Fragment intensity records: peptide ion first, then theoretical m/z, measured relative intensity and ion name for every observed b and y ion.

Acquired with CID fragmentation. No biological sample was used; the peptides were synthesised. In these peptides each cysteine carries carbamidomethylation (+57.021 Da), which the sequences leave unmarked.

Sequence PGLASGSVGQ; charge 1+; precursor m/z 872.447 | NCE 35
- (669.3566,999) (b8)
- (534.2518,558) (y6)
- (570.2882,465) (b7)
- (726.3781,465) (b9)
- (605.2889,418) (y7)
- (339.2027,325) (b4)
- (426.2347,279) (b5)
- (483.2562,232) (b6)
- (718.3730,139) (y8)
- (447.2198,116) (y5)
- (775.3945,116) (y9)
- (268.1656,70) (b3)
- (303.1663,46) (y3)

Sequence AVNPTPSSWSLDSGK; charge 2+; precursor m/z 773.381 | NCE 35
- (688.3281,999) (y13^2)
- (1261.6060,490) (y12)
- (1063.5055,430) (y10)
- (631.3066,250) (y12^2)
- (285.1557,80) (b3)
- (483.2562,60) (b5)
- (1164.5531,60) (y11)
- (582.7802,40) (y11^2)
- (606.3093,40) (y6)
- (754.3730,30) (b8)
- (1375.6488,30) (y13)
- (291.1663,20) (y3)
- (406.1932,20) (y4)
- (519.2773,20) (y5)
- (532.2563,20) (y10^2)
- (737.8622,20) (y14^2)
- (792.3887,20) (y7)
- (879.4207,20) (y8)
- (940.4523,20) (b9)
- (1140.5684,20) (b11)
- (1255.5953,20) (b12)
- (667.3409,10) (b7)
- (966.4527,10) (y9)

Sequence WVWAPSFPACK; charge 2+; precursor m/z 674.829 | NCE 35
- (806.3865,999) (y7)
- (1063.5029,739) (y9)
- (543.2714,509) (b4)
- (877.4236,340) (y8)
- (472.2343,190) (b3)
- (286.1550,160) (b2)
- (532.2551,160) (y9^2)
- (475.2333,140) (y4)
- (874.4246,80) (b7)
- (403.6969,50) (y7^2)
- (622.3018,40) (y5)
- (709.3338,30) (y6)
- (1202.5452,30) (b10)
- (439.2155,20) (y8^2)
- (640.3242,20) (b5)
- (727.3562,20) (b6)
- (581.7893,10) (y10^2)
- (1162.5714,10) (y10)

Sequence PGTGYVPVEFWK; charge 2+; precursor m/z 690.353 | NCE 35
- (805.4243,999) (y6)
- (904.4927,340) (y7)
- (575.2824,250) (b6)
- (476.2140,120) (b5)
- (1067.5560,100) (y8)
- (1124.5775,100) (y9)
- (480.2605,80) (y3)
- (672.3351,80) (b7)
- (1225.6252,70) (y10)
- (333.1921,50) (y2)
- (609.3031,50) (y4)
- (900.4462,50) (b9)
- (1047.5145,50) (b10)
- (1282.6466,50) (y11)
- (256.1292,40) (b3)
- (1233.5939,30) (b11)
- (313.1506,20) (b4)
- (403.2158,20) (y6^2)
- (708.3715,20) (y5)
- (771.4036,20) (b8)
- (641.8270,10) (y11^2)

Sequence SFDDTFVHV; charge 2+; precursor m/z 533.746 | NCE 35
- (832.3835,999) (y7)
- (235.1077,280) (b2)
- (717.3566,170) (y6)
- (501.2820,130) (y4)
- (350.1347,110) (b3)
- (602.3297,110) (y5)
- (255.1452,80) (y2)
- (475.2061,70) (b8^2)
- (566.2093,70) (b5)
- (354.2136,60) (y3)
- (465.1616,60) (b4)
- (490.2296,50) (y8^2)
- (812.3461,40) (b7)
- (713.2777,30) (b6)
- (949.4050,20) (b8)

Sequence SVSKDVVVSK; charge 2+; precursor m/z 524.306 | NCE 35
- (431.2556,999) (y8^2)
- (861.5040,529) (y8)
- (646.3770,350) (y6)
- (234.1448,170) (y2)
- (814.4669,160) (b8)
- (715.3985,140) (b7)
- (333.2133,100) (y3)
- (774.4720,100) (y7)
- (531.3501,90) (y5)
- (480.7899,80) (y9^2)
- (187.1077,70) (b2)
- (517.2617,70) (b5)
- (616.3301,60) (b6)
- (901.4989,60) (b9)
- (387.7396,50) (y7^2)
- (274.1397,20) (b3)
- (402.2347,20) (b4)
- (451.2531,10) (b9^2)